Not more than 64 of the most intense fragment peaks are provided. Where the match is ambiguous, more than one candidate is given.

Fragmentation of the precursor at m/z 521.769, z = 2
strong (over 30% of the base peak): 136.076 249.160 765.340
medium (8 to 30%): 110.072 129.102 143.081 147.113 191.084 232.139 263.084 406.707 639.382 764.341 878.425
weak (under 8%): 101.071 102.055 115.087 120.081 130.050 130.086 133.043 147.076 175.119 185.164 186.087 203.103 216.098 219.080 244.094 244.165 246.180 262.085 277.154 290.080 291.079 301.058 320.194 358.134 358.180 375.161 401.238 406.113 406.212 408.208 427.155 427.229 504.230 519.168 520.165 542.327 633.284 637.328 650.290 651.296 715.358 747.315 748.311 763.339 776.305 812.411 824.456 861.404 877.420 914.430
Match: SMANPPQAVK - 0.90
Mods: none
Formula: C44H75N13O14S
Share of listed intensity explained: 18%
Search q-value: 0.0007
Neutral mass: 1041.523 Da
Stretches of unproven order: S1-M2, A3-N4, P6-A8
Ions assigned:
147.11  y1
246.18  y2
542.33  y5
639.38  y6
320.19  y6²⁺
824.46  y8
219.08  b2
129.10  y1-H2O
130.09  y1-NH3
878.43  b9-H2O
191.08  a2
101.07  imm Q

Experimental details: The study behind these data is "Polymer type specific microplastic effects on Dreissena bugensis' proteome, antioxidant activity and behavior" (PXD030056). Derived from Dreissena rostriformis bugensis. Quagga mussels (Dreissena bugensis) were exposed for nine days to microplastic particles of polyamide, polyethylene terephthalate, polystyrene or polylactic acid, or to ground mussel shell as a natural particle control. Behaviour, antioxidant enzyme activity and the digestive gland proteome were compared between exposure groups. Sample details: material: digestive gland. Cleavage enzyme: trypsin. Spectra from Q Exactive HF-X.